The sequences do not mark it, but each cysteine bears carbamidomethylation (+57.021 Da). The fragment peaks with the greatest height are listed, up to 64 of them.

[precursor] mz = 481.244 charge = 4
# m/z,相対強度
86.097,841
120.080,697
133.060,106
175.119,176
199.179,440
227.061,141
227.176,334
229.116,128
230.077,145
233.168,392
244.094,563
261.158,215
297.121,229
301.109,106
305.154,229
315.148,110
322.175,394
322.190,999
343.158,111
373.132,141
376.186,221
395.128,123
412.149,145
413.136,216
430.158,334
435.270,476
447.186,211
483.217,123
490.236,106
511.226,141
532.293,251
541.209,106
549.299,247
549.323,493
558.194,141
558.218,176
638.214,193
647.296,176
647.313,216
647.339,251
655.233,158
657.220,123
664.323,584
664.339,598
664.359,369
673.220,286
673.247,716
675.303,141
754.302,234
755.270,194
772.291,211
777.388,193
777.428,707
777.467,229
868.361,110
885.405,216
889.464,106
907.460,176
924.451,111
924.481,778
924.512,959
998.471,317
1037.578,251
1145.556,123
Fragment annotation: y1 at 175.119, y2 at 322.190, y3 at 435.270, y4 at 549.323, y5 at 664.339, y6 at 777.428, y7 at 924.481, y8 at 1037.578, b2 at 244.094, b3 at 373.132, b4 at 430.158, b5 at 558.218, b6 at 673.247, b8 at 885.405, b9 at 998.471, b10 at 1145.556, y4-NH3 at 532.293, y5-NH3 at 647.313, y7-NH3 at 907.460, b4-H2O at 412.149, b4-NH3 at 413.136, b6-H2O at 655.233, b7-H2O at 754.302, b7-NH3 at 755.270, b8-NH3 at 868.361, internal-LL-CO at 199.179, internal-LL at 227.176, internal-DN at 230.077, internal-LF-CO at 233.168, internal-LF at 261.158, internal-FID at 376.186, imm L/I at 86.097, imm F at 120.080
Top candidate: DQEGQDVLLFIDNIFR, 99%
Mods: none
Monoisotopic mass: 1920.9581 Da
Share of listed intensity explained: 64%
Bonds covered: 13 of 15
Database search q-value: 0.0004
Species: Homo sapiens

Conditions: The sample was taken from Homo sapiens. The digest was prepared with trypsin. Acquisition was done on TripleTOF 5600.